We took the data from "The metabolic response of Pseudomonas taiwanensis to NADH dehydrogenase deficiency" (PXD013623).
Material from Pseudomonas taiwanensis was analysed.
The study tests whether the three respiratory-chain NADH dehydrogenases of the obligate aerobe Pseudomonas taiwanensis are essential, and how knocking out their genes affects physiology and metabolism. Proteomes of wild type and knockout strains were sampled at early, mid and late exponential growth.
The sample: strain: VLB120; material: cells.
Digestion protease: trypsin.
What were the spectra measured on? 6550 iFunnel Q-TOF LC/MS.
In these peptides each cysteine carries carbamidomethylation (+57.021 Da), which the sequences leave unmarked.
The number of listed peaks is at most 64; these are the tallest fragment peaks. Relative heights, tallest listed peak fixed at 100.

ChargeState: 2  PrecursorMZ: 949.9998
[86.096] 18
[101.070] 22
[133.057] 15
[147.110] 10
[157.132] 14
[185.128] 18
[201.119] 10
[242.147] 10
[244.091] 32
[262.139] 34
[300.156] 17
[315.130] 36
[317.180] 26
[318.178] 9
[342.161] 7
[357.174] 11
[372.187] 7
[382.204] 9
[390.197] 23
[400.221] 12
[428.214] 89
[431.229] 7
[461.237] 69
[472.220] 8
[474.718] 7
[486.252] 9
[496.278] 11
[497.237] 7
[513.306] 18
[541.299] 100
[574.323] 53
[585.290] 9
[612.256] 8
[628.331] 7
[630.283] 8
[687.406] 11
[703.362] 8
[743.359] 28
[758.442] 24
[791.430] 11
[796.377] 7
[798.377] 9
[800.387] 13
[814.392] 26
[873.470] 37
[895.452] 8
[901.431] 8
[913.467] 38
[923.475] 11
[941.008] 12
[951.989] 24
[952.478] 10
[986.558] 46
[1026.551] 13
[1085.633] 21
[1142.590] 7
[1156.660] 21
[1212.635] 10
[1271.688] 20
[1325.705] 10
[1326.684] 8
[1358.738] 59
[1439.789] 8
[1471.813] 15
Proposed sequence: IADQISDAVLDAIIAQDK (99%)
Molecular formula: C82H139N21O30; Intensity explained: 77%; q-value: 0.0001; Protein: S-adenosylmethionine synthase (metK, A0A7L9GKW7); Position in protein: 20-37; Organism: Pseudomonas taiwanensis
Assigned peaks:
86.096 → L/I immonium
101.070 → Q immonium
157.132 → a2
185.128 → b2
244.091 → int. DQ
262.139 → y2
300.156 → b3
315.130 → int. ADQ
372.187 → y3-18
390.197 → y3
400.221 → a4
428.214 → b4
461.237 → y4
513.306 → a5
541.299 → b5
574.323 → y5
628.331 → b6
687.406 → y6
743.359 → b7
758.442 → y7
791.430 → y15-18(2+)
796.377 → b8-18
814.392 → b8
873.470 → y8
895.452 → b9-18
913.467 → b9
941.008 → prec-18(2+)
986.558 → y9
1026.551 → b10
1085.633 → y10
1156.660 → y11
1271.688 → y12
1325.705 → b13
1358.738 → y13
1471.813 → y14